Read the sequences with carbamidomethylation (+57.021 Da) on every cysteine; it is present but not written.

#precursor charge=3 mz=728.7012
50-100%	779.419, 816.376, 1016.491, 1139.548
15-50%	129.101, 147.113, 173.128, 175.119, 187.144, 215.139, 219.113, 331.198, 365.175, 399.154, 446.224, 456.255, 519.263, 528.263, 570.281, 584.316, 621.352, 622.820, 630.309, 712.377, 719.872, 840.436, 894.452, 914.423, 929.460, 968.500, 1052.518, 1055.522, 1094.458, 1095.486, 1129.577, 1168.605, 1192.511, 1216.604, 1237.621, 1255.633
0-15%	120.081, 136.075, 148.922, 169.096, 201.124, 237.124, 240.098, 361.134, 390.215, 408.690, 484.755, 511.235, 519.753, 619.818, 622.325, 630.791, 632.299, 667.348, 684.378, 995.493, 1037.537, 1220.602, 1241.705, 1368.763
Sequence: RLGEQQQQSLSISPADDPSK - 99%
Modified residues: none
Calculated monoisotopic mass: 2183.0818 Da
Error: -0.0 ppm
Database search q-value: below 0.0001
Fragment annotation: 816.38 y8 | 1016.49 y10 | 331.20 y3 | 929.46 y9 | 712.38 b6 | 840.44 b7 | 399.15 internal PADD | 1129.58 y11 | 1216.60 y12 | 584.32 b5 | 1237.62 b11-H2O | 1055.52 b9 | 1168.61 b10 | 528.26 b9²⁺ | 519.26 b9-H2O²⁺ | 968.50 b8 | 365.18 y7²⁺ | 129.10 y1-H2O | 456.26 b4 | 446.22 y4 | 1255.63 b11 | 173.13 internal SL-CO | 719.87 b13-NH3²⁺ | 147.11 y1 | 484.76 b8²⁺ | 619.82 b11-NH3²⁺ | 408.69 y8²⁺ | 169.10 internal PA | 684.38 a6 | 201.12 internal SL | 519.75 b9-NH3²⁺

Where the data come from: Origin (species): Toxoplasma gondii ME49. Sample conditions: strain: ME49; extract: in-gel tryptic digest. Protease: trypsin. Instrument | Orbitrap Eclipse.